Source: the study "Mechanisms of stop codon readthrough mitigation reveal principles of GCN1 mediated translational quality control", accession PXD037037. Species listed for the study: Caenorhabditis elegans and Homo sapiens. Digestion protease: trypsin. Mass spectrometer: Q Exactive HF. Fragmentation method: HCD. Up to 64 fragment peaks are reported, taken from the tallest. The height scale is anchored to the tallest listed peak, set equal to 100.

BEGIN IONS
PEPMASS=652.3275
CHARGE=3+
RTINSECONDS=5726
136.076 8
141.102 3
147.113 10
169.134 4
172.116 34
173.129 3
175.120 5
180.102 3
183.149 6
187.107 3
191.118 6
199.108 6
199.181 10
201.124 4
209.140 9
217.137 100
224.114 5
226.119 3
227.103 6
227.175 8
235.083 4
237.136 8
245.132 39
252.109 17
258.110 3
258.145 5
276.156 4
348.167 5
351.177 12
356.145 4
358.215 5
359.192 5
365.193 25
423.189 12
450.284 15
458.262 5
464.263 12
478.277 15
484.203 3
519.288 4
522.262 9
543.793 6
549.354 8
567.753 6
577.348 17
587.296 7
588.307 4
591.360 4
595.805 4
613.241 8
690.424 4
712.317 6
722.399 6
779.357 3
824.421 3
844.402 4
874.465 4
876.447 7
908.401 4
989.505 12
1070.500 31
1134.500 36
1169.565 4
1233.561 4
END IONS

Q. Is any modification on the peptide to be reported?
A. Yes. Modification list: oxidation on M14.

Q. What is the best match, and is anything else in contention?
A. MLILNHVPEEQEVM[Oxidation]EK, 99%

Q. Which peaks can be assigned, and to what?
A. y1 = 147.113, a2 = 217.137, b2 = 245.132, y2-H2O = 258.145, y2 = 276.156, int NHV = 351.177, int PEE = 356.145, b3 = 358.215, y3-CH4SO = 359.192, int LNH = 365.193, y3 = 423.189, y4-CH4SO = 458.262, int LNHV = 464.263, int ILNH = 478.277, int PEEQ = 484.203, y4 = 522.262, y9²⁺ = 567.753, int PEEQE = 613.241, int PEEQEV = 712.317, b6 = 722.399, y6 = 779.357, y7-CH4SO = 844.402, y7 = 908.401, y9-CH4SO = 1070.500, y9 = 1134.500, y10-CH4SO = 1169.565, y10 = 1233.561

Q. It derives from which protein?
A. Saposin B-type domain-containing protein (spp-13, O17387, Caenorhabditis elegans), residues 65 to 80.

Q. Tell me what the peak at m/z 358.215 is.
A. Identity of m/z 358.215: b3 - the first 3 residues (MLI), charge 1+.

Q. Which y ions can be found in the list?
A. y1, y2, y3, y4, y6, y7, y9 and y10.